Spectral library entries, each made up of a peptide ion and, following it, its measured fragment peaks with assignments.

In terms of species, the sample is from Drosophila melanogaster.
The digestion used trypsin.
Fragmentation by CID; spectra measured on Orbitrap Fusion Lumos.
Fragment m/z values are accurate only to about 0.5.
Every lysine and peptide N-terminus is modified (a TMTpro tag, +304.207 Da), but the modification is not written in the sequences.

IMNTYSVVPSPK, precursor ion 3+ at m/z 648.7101
```text
274.8|5.8 y2++
357.9|2.7
367.0|26.2 y4++
369.2|1.8
372.2|1.1
416.5|4.5 y5++
451.4|5.1 y1
464.3|1.0
499.1|1.9
507.8|1.2
548.5|38.8 y2
549.4|5.0
556.5|1.1
557.5|15.1 b7++
558.4|2.2
560.3|1.1
561.2|1.3
576.6|1.5
593.0|1.1
605.6|2.7
607.2|100.0 b8++
607.9|10.4
613.4|2.0
616.5|1.3
623.0|4.7
625.9|2.8
626.9|2.1
627.5|1.5
628.3|1.0
631.2|7.5
632.9|14.5 y9-NH3++ or y9-H2O++
633.8|2.0
635.5|2.3
637.3|1.5
640.1|6.4
641.0|1.6
642.9|1.5
666.9|1.6
699.2|2.8
714.5|2.1 y4-H2O
715.5|1.0 y4-H2O 13C
731.7|3.4
732.5|60.8 y4
733.5|25.7 y4 13C
734.5|3.7
831.6|2.1 y5
832.5|1.1 y5 13C
893.0|1.1
996.5|1.1
1113.7|2.4 b7
1114.7|1.7 b7 13C
1212.8|12.4 b8
1213.7|11.6 b8 13C
1214.7|3.0
```
Probability: 0.98

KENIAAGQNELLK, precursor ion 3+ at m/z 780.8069
```text
418.4|7.4
451.4|58.3 y1
452.4|9.1 y1 13C
491.0|13.9 b3++
533.7|12.7
547.5|27.3 b4++
564.5|56.5 y2
565.4|26.3 y2 13C
583.1|60.2 b5++
618.7|53.6 b6++
647.1|20.5 b7++
655.6|9.0
677.5|31.3 y3
678.5|19.9
697.2|8.6
710.9|35.3 b8++
711.6|25.8
737.5|7.3 b1
749.0|9.3
750.4|11.8
759.5|12.9
763.5|12.3
764.9|7.3
768.3|44.8 b9++
769.4|27.8
772.3|44.2
775.2|23.4
806.6|15.8 y4
818.8|7.6
832.8|92.1 b10++
833.6|13.8
880.9|12.0
883.5|7.5
889.3|100.0 b11++
890.1|12.2
891.5|11.7
920.7|21.8 y5
921.6|11.6 y5 13C
937.6|11.6
945.9|73.0 b12++
946.7|9.9
996.7|9.1
1055.0|10.6
1055.9|9.3
1056.7|15.5
1082.0|17.4
1082.9|12.1
1083.9|14.1
1084.8|8.9
1090.6|68.1
1091.3|75.6
1092.6|74.9
1093.4|75.3
1094.4|24.3
1105.7|22.4 y7
1106.7|15.9 y7 13C
1143.7|16.0
1176.8|14.7 y8
1177.8|9.3 y8 13C
1247.9|11.4 y9
1248.8|8.9 y9 13C
1400.9|18.2
1404.9|18.0
1406.9|10.2
```
Probability: 0.99